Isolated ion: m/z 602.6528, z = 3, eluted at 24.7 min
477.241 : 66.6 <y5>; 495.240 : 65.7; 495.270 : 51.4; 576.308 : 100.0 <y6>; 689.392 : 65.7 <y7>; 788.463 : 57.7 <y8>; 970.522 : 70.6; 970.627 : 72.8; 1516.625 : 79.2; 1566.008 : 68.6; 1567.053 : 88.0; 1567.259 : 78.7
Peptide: MSKSEIDQVVLVGGSTR (prob. 0.90)
PTMs: none; Formula: C75H132N22O27S; Calculated monoisotopic mass: 1804.9353 Da; Precursor mass error: +0.7 ppm; Explained intensity: 34%; Bonds covered: 4 of 16; Precursor neutral mass: 1804.937 Da; Order not fixed by the main ion series: M1-V9, G13-R17

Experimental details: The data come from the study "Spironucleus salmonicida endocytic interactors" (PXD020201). Derived from Spironucleus salmonicida. Recorded for this sample: extract: native anti-HA co-immunoprecipitation eluate. The proteins had been digested by trypsin. MS used: Orbitrap Fusion Lumos.